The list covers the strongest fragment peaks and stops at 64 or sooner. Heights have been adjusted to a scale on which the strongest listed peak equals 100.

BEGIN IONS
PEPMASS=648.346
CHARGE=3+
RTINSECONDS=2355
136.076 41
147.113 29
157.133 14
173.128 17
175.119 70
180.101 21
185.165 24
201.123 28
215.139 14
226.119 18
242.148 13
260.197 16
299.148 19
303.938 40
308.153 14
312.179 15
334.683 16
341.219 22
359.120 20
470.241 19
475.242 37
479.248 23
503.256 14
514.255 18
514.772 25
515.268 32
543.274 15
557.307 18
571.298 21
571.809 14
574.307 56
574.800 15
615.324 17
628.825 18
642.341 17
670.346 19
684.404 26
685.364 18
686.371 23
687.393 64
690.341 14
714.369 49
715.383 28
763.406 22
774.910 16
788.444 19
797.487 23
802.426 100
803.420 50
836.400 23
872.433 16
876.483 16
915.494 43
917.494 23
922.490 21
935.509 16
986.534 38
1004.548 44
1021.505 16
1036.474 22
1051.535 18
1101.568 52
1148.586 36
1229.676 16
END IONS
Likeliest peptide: GRYHTVKDALDIVYHR
Match confidence: firm
Modifications: none
Theoretical neutral mass: 1942.0173 Da
Share of listed intensity explained: 53%
Bonds covered: 12 of 15
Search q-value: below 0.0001
Protein: Nebulin (Neb, A0A571BF58)
Location: 5999-6014
Protein's organism: Mus musculus
What each peak is: 136.076 (imm Y), 173.128 (TV-CO internal), 175.119 (y1), 201.123 (TV internal), 299.148 (b5-H2O(2+)), 308.153 (b5(2+)), 312.179 (y2), 470.241 (b8-H2O(2+)), 475.242 (y3), 479.248 (b8(2+)), 514.255 (b4), 514.772 (b9(2+)), 574.307 (y4), 615.324 (y10(2+)), 628.825 (b11(2+)), 642.341 (parent-H2O(3+)), 685.364 (b12(2+)), 686.371 (a6), 687.393 (y5), 714.369 (b6), 715.383 (y12(2+)), 774.910 (y13-H2O(2+)), 802.426 (y6), 915.494 (y7), 986.534 (y8), 1101.568 (y9), 1229.676 (y10)

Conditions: Species of origin: Mus musculus. Peptides were produced with trypsin as the protease. Fragmentation by HCD; spectra measured on Q Exactive HF.